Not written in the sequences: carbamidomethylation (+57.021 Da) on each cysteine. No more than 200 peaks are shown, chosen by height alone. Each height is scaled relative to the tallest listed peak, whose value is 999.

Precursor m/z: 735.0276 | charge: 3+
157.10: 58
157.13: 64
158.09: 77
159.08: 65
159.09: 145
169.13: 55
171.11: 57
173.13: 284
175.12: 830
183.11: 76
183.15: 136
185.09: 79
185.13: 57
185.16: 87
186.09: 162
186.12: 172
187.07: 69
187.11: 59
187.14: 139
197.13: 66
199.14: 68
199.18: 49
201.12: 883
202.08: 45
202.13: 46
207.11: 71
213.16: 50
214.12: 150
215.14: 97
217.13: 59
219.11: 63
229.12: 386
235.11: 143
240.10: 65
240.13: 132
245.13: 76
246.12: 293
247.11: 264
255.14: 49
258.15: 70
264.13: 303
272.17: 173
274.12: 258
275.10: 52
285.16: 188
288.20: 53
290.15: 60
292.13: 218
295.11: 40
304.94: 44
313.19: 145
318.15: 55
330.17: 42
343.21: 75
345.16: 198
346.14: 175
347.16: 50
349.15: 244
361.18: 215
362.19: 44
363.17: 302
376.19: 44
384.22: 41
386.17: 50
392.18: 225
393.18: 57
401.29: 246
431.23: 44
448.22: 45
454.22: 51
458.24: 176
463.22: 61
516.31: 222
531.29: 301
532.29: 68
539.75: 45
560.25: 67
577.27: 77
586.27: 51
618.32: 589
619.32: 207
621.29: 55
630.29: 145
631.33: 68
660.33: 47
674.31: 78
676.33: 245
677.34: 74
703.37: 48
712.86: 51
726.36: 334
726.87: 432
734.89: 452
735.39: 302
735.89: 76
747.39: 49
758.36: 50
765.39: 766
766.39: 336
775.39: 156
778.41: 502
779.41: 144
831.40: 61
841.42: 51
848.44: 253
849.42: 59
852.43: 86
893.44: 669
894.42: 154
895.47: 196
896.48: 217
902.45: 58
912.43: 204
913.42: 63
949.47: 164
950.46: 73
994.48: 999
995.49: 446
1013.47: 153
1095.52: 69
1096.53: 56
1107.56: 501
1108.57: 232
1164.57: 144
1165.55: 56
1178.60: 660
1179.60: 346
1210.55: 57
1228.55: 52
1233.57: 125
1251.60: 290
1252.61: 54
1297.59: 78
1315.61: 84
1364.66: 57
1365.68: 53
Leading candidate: DLYANVVLSGGTTM(ox)FSGIADR - 99%
Formula: C95H151N25O33S | Bond coverage: 17 of 20 | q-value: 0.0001 | Protein match: Actin (DPMN_090958, A0A9D4QYS5) | Neutral mass: 2202.061 Da
Identified fragments:
175.12 → y(1)
290.15 → y(2)
361.18 → y(3)
531.29 → y(5)
618.32 → y(6)
765.39 → y(7)
912.43 → y(8)
1013.47 → y(9)
586.27 → y(11)^2
1228.55 → y(12)
1315.61 → y(13)
229.12 → b(2)
392.18 → b(3)
463.22 → b(4)
577.27 → b(5)
676.33 → b(6)
775.39 → b(7)
158.09 → y(1)-NH3
747.39 → y(7)-H2O
894.42 → y(8)-H2O
1164.57 → y(12)-CH4SO
1210.55 → y(12)-H2O
1251.60 → y(13)-CH4SO
1297.59 → y(13)-H2O
560.25 → b(5)-NH3
758.36 → b(7)-NH3
201.12 → a(2)
202.08 → internal SGG
240.13 → internal LSG-H2O
258.15 → internal LSG
274.12 → internal FSG-H2O
285.16 → internal ANV
292.13 → internal FSG
313.19 → internal NVV
349.15 → internal YAN
384.22 → internal ANVV
202.13 → a(2) iso1
362.19 → y(3) iso1
393.18 → b(3) iso1
619.32 → y(6) iso1
766.39 → y(7) iso1
1252.61 → y(13)-CH4SO iso1

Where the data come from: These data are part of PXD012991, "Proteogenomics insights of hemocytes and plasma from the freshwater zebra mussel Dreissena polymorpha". Derived from Dreissena polymorpha. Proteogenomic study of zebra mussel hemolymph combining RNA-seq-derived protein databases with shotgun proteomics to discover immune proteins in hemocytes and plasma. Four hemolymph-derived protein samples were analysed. Proteins were proteolysed with trypsin. Mass spectrometer: Q Exactive.